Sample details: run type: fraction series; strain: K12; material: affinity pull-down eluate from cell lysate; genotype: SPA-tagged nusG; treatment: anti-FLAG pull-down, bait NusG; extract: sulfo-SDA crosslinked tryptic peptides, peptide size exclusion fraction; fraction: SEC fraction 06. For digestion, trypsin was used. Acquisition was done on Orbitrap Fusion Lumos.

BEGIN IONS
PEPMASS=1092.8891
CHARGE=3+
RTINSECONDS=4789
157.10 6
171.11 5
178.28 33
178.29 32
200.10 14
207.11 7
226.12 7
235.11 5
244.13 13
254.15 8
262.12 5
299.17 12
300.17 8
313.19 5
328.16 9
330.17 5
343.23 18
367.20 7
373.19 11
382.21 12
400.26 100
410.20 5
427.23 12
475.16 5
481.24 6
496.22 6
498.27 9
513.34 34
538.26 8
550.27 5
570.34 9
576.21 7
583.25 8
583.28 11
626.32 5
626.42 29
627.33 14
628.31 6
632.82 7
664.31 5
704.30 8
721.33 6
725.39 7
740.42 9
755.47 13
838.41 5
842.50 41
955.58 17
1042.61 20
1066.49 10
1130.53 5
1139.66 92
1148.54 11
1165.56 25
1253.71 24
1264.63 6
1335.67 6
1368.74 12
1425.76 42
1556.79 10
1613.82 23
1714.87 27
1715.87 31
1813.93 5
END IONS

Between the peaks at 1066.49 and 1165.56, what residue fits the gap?
The distance between the peaks is 99.07, which fits the residue mass of valine (V), 99.07.

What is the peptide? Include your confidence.
GVSFFNSVGGNVVAQVTGMGDNPSLSELIGPVK
Reliability: 0.99

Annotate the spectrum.
y4 = 400.26; y11 = 1139.66; y14 = 1425.76; y8 = 842.50; y5 = 513.34; y17 13C = 1715.87; y6 = 626.42; y17 = 1714.87; b12 = 1165.56; y12 = 1253.71; y16 = 1613.82; y10 = 1042.61; y3 = 343.23; y9 = 955.58; internal-AQ = 200.10; internal-PSLSEL = 627.33; b3 = 244.13; y7 = 755.47; internal-VAQ = 299.17; y13 = 1368.74; b12-NH3 = 1148.54; b4-H2O = 373.19; y15 = 1556.79; b11 = 1066.49; internal-VGGN = 328.16; y11²⁺ = 570.34; internal-GPV = 254.15; b5 = 538.26; b3-H2O = 226.12; internal-SF-CO = 207.11; b14 = 1335.67; internal-SFFN = 496.22; b2 = 157.10; b13 = 1264.63; b7-H2O = 721.33; y18 = 1813.93; internal-FN = 262.12; b8 = 838.41; internal-SF = 235.11; internal-NVV = 313.19; internal-VA = 171.11; internal-LSE = 330.17